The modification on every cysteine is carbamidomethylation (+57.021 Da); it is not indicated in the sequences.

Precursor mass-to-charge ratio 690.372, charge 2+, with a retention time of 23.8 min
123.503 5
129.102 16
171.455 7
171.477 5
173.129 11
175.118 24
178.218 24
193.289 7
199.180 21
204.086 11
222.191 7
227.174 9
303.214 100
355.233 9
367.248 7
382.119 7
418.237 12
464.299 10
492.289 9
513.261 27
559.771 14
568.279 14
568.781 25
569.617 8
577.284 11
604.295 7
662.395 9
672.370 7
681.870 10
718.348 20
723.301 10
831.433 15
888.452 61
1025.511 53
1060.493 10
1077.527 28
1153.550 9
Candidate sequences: {"LLQHGINADDKR": "99%"}
Modified residues: none; Chemical formula: C58H98N20O19; Calculated mass: 1378.7317 Da; Source protein: Importin-9 (IPO9, Q96P70); Taxon: Homo sapiens; Observed mass: 1378.729 Da
Marked peaks:
303.214 → y2
888.452 → y8
1025.511 → y9
1077.527 → b10
513.261 → y9^2
568.781 → y10-NH3^2
175.118 → y1
199.180 → a2
718.348 → y6
831.433 → y7
568.279 → y10-H2O^2
418.237 → y3
577.284 → y10^2
1060.493 → b10-NH3
464.299 → a4
681.870 → parent-NH3^2
355.233 → b3
492.289 → b4
1153.550 → y10
662.395 → b6
227.174 → b2
604.295 → y5

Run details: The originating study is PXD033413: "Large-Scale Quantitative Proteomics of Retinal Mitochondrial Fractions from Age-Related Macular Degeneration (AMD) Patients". Sample: Homo sapiens. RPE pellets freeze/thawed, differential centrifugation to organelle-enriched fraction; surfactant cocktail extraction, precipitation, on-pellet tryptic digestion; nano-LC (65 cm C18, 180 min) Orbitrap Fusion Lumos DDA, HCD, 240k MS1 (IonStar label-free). Sample conditions: material: retinal pigment epithelium, organelle-enriched fraction; clinical group: no AMD (Minnesota Grading System stage 1). Digested with trypsin. Measurements were performed with Orbitrap Fusion Lumos as the instrument.